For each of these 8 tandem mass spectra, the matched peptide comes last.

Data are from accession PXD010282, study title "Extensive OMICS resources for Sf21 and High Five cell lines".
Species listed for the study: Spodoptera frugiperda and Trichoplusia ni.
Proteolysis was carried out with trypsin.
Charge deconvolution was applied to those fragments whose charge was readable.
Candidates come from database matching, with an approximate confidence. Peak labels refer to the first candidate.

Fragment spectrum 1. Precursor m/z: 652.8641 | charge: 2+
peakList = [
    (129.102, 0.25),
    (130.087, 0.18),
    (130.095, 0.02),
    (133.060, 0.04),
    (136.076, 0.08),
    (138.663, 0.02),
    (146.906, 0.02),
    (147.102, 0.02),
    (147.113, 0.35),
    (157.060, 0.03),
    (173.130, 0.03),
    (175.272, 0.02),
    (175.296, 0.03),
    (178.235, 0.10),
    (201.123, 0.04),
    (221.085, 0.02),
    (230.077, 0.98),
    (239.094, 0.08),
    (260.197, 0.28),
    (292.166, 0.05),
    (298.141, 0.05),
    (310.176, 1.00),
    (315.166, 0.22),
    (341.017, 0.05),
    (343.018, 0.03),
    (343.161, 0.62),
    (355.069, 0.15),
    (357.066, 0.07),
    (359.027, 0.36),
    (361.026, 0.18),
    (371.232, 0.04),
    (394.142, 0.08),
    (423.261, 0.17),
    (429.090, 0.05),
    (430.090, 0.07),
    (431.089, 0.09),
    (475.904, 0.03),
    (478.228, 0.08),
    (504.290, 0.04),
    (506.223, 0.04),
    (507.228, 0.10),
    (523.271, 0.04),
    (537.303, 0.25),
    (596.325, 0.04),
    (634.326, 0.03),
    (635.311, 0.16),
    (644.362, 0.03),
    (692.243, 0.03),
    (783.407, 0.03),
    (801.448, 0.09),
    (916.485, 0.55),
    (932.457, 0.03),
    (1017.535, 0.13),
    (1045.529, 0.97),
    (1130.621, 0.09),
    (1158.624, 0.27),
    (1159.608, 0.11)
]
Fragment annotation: 147.113 is y1 | 260.197 is y2 | 596.325 is y10^2 | 201.123 is b2 | 504.290 is b4 | 801.448 is b7 | 916.485 is b8 | 1045.529 is b9 | 523.271 is b9^2 | 1158.624 is b10 | 129.102 is y1-H2O | 130.087 is y1-NH3 | 371.232 is y3-H2O | 292.166 is b5-H2O^2 | 173.130 is a2 | 1017.535 is a9 | 1130.621 is a10 | 644.362 is precursor-NH3^2
Assignment: LSFRPTVDELK
Confidence: 99%

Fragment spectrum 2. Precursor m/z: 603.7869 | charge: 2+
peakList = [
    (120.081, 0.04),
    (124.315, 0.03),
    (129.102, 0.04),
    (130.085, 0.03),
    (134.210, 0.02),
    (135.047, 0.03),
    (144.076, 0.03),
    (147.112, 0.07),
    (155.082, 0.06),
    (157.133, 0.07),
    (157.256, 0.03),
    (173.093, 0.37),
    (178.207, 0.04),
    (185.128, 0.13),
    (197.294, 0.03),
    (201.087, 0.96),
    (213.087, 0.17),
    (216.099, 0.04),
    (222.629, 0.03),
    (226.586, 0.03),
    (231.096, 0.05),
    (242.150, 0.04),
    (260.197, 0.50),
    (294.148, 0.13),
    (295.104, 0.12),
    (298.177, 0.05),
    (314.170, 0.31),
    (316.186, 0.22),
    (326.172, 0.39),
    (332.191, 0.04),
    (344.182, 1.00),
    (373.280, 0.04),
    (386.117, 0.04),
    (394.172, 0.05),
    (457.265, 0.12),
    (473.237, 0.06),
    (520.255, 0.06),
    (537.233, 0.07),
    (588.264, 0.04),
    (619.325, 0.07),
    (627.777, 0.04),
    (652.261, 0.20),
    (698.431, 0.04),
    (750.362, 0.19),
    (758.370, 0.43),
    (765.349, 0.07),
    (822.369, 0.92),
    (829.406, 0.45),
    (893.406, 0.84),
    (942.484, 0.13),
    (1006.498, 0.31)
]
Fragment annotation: 147.112 is y1 | 294.148 is y2 | 537.233 is y4 | 652.261 is y5 | 765.349 is y6 | 822.369 is y7 | 893.406 is y8 | 1006.498 is y9 | 201.087 is b2 | 314.170 is b3 | 129.102 is y1-H2O | 130.085 is y1-NH3 | 473.237 is y4-CH4SO | 588.264 is y5-CH4SO | 758.370 is y7-CH4SO | 829.406 is y8-CH4SO | 942.484 is y9-CH4SO | 173.093 is a2 | 157.133 is LA-CO internal | 185.128 is LA internal | 242.150 is LAG internal
Assignment: AELAGLDNEM(ox)K
Confidence: 99%

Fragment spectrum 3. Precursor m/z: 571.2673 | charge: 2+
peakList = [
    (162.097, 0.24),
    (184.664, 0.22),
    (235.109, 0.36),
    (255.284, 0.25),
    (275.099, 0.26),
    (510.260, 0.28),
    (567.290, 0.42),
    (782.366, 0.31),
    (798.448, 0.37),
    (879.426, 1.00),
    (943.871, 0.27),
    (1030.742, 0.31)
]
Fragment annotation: 567.290 is y5 | 782.366 is y7 | 879.426 is y8 | 235.109 is a2
Assignment: FDPSQPDHAK
Confidence: 90%

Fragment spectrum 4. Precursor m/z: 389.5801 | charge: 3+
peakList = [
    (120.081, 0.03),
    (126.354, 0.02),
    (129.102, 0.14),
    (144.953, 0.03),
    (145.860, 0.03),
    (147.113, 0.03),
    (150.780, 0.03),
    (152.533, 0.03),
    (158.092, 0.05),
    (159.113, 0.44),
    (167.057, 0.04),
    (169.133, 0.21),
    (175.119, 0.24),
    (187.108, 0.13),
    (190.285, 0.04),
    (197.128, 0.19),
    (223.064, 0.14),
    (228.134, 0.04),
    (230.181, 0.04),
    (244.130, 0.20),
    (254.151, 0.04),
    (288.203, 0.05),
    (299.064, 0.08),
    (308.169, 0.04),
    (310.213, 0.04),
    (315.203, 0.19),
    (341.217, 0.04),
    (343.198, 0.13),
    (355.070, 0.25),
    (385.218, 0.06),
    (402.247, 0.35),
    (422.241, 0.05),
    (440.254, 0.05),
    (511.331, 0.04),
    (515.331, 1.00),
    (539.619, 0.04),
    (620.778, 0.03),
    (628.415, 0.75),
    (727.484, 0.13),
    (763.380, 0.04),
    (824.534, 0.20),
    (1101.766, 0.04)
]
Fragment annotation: 175.119 is y1 | 288.203 is y2 | 402.247 is y3 | 515.331 is y4 | 628.415 is y5 | 727.484 is y6 | 824.534 is y7 | 187.108 is b2 | 244.130 is b3 | 343.198 is b4 | 440.254 is b5 | 158.092 is y1-NH3 | 385.218 is y3-NH3 | 422.241 is b5-H2O | 159.113 is a2 | 315.203 is a4 | 169.133 is VP-CO internal | 197.128 is VP internal | 228.134 is LN internal | 254.151 is GVP internal | 310.213 is PVI internal | 341.217 is ILN internal
Assignment: SVGVPVILNLR
Confidence: 99%

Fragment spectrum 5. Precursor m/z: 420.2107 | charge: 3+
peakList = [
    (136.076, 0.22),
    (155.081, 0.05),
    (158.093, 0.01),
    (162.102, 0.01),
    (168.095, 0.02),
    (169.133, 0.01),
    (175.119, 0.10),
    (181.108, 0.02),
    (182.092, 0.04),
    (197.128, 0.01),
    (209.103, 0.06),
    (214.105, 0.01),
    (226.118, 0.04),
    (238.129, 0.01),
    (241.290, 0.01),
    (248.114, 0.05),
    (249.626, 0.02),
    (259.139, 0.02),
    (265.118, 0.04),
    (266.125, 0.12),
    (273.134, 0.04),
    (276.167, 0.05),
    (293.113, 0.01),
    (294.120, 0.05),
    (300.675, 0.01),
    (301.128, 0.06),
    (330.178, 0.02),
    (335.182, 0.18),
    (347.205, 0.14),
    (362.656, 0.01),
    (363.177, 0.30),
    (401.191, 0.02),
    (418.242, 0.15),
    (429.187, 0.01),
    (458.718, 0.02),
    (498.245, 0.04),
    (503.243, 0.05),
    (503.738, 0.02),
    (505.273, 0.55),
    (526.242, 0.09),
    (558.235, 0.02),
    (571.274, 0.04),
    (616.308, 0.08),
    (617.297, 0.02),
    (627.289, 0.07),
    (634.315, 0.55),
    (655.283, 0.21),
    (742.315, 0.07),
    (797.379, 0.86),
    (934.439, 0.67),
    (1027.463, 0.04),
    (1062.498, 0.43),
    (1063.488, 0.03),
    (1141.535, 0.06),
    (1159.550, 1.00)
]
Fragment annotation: 175.119 is y1 | 276.167 is y2 | 347.205 is y3 | 418.242 is y4 | 505.273 is y5 | 634.315 is y6 | 797.379 is y7 | 934.439 is y8 | 503.243 is y9^2 | 1062.498 is y10 | 1159.550 is y11 | 197.128 is b2 | 158.093 is y1-NH3 | 259.139 is y2-NH3 | 330.178 is y3-NH3 | 616.308 is y6-H2O | 458.718 is y8-H2O^2 | 1141.535 is y11-H2O | 571.274 is y11-H2O^2 | 169.133 is a2 | 155.081 is PG internal | 181.108 is AH-CO internal | 209.103 is AH internal | 226.118 is PGA internal | 265.118 is YE-CO internal | 266.125 is GAH internal | 273.134 is HY-CO internal | 293.113 is YE internal | 301.128 is HY internal | 363.177 is PGAH internal | 429.187 is GAHY internal | 526.242 is PGAHY internal | 655.283 is PGAHYE internal | 136.076 is imm Y
Assignment: VPGAHYESAATR
Confidence: 99%

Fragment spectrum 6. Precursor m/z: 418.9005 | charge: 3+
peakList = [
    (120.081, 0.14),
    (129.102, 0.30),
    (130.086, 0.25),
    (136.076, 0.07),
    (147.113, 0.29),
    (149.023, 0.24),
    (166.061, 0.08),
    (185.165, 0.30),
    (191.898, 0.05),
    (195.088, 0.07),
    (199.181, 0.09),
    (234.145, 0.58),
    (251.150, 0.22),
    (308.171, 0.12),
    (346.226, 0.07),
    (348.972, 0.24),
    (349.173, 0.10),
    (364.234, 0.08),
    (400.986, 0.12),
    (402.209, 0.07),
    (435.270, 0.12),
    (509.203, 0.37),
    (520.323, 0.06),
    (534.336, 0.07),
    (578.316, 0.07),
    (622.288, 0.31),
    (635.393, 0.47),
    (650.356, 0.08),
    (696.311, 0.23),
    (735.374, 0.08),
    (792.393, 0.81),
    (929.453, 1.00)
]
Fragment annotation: 147.113 is y1 | 234.145 is y2 | 349.173 is y3 | 509.203 is y4 | 622.288 is y5 | 735.374 is y6 | 792.393 is y7 | 929.453 is y8 | 578.316 is y10^2 | 520.323 is b5 | 129.102 is y1-H2O | 130.086 is y1-NH3 | 185.165 is a2 | 195.088 is HG internal | 251.150 is LH internal | 308.171 is LHG internal | 364.234 is LLH internal
Assignment: VLLHGIIC(cam)DSK
Confidence: 99%

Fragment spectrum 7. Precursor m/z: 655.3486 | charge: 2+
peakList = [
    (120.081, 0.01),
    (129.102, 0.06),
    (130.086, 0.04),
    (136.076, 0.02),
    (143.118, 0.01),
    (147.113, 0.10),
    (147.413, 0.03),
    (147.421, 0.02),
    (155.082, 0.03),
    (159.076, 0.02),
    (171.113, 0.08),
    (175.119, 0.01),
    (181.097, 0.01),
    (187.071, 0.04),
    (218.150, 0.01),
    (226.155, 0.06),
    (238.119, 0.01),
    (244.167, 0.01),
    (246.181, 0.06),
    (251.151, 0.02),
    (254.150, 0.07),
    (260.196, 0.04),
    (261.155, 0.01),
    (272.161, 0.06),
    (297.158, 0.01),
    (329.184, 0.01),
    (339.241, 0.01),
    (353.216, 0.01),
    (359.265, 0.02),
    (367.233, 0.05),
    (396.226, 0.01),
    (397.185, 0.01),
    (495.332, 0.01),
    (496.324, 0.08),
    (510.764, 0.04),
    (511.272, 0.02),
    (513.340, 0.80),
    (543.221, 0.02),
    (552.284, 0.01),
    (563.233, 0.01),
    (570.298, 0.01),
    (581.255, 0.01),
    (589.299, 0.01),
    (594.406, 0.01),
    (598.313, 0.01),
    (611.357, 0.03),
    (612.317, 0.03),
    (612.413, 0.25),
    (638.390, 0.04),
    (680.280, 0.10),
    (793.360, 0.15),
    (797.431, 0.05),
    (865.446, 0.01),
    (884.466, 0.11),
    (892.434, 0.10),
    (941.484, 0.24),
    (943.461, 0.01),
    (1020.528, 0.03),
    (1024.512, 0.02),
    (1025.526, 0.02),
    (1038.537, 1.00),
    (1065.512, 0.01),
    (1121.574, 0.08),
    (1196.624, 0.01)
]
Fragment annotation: 147.113 is y1 | 246.181 is y2 | 359.265 is y3 | 496.324 is y4 | 611.357 is y5 | 797.431 is y6 | 884.466 is y7 | 941.484 is y8 | 1038.537 is y9 | 570.298 is y10^2 | 171.113 is b2 | 272.161 is b3 | 129.102 is y1-H2O | 130.086 is y1-NH3 | 1020.528 is y9-H2O | 510.764 is y9-H2O^2 | 1121.574 is y10-H2O | 254.150 is b3-H2O | 143.118 is a2 | 244.167 is a3 | 155.082 is PG internal | 159.076 is GT internal | 251.151 is HI internal | 543.221 is PGSWD internal | 680.280 is PGSWDH internal
Assignment: LGTPGSWDHIVK
Confidence: 99%

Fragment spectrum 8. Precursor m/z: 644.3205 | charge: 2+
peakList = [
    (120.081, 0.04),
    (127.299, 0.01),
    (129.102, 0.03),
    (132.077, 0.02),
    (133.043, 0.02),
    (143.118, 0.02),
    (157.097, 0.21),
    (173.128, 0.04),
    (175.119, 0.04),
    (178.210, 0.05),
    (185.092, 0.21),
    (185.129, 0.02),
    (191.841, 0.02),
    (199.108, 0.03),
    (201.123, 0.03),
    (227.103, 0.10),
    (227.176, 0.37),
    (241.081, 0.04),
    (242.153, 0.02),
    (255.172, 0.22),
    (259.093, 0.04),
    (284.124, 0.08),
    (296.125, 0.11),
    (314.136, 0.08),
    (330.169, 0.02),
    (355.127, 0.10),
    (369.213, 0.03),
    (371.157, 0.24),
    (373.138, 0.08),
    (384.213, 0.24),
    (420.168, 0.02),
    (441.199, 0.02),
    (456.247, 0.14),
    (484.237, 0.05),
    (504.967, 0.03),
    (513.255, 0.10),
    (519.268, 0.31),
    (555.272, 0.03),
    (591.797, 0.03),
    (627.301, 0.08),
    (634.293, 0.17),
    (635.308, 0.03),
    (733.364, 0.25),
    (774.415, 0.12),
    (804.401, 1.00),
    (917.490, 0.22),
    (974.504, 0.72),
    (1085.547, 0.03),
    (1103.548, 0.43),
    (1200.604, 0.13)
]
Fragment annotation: 175.119 is y1 | 519.268 is y4 | 634.293 is y5 | 733.364 is y6 | 804.401 is y7 | 917.490 is y8 | 974.504 is y9 | 1103.548 is y10 | 1200.604 is y11 | 185.092 is b2 | 314.136 is b3 | 371.157 is b4 | 484.237 is b5 | 555.272 is b6 | 1085.547 is y10-H2O | 591.797 is y11-H2O^2 | 296.125 is b3-H2O | 157.097 is a2 | 456.247 is a5 | 635.308 is precursor-H2O^2 | 185.129 is IA internal | 199.108 is PE-CO internal | 227.103 is PE internal | 242.153 is GIA internal | 284.124 is PEG internal
Assignment: SPEGIAVDWSAR
Confidence: 99%